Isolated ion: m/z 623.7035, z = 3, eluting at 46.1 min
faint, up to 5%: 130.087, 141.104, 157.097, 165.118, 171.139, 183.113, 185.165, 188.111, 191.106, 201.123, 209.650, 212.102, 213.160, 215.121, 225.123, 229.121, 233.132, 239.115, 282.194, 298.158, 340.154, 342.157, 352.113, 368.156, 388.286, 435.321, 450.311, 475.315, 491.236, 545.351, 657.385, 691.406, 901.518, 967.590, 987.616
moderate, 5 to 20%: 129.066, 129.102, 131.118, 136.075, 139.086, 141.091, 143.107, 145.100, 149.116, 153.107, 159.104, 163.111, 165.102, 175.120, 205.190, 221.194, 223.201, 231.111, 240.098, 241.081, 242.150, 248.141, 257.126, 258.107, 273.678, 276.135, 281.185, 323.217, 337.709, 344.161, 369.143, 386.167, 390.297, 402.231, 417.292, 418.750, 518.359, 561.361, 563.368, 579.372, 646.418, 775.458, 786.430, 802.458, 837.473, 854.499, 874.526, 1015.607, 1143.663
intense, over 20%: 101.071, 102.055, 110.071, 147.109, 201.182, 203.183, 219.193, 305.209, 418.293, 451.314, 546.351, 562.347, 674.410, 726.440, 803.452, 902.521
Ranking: {"[+304.2054]-LQQEVLQFQK[+304.2054]": 0.99}
Modified residues: an iTRAQ 8-plex tag on the N-terminus and an iTRAQ 8-plex tag on K10 | Molecular formula: C71[13C]14H141N21[15N]2O23 | Monoisotopic mass: 1868.0981 Da | Precursor mass error: -5.0 ppm | Bond coverage: 9 of 9 | Measured neutral mass: 1868.089 Da
Identified fragments: 451.314 is y1, 579.372 is y2, 726.440 is y3, 854.499 is y4, 967.590 is y5, 418.293 is b1, 546.351 is b2, 674.410 is b3, 803.452 is b4, 902.521 is b5, 1015.607 is b6, 1143.663 is b7, 561.361 is y2-H2O, 562.347 is y2-NH3, 837.473 is y4-NH3, 657.385 is b3-NH3, 786.430 is b4-NH3, 390.297 is a1, 518.359 is a2, 646.418 is a3, 775.458 is a4, 874.526 is a5, 185.165 is int VL-CO, 213.160 is int VL, 240.098 is int QE-H2O, 242.150 is int LQ, 258.107 is int QE, 276.135 is int QF, 368.156 is int QQE-H2O, 386.167 is int QQE, 101.071 is immonium Q, 102.055 is immonium E, 305.209 is whole tag

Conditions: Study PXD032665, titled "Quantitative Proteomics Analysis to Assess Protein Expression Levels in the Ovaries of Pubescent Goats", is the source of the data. Origin (species): Capra hircus. Conditions of this sample: strain: Anhui white goat; material: ovary; itraq mix: prepubertal and pubertal ovaries. Enzyme: trypsin. Data acquired on Q Exactive HF.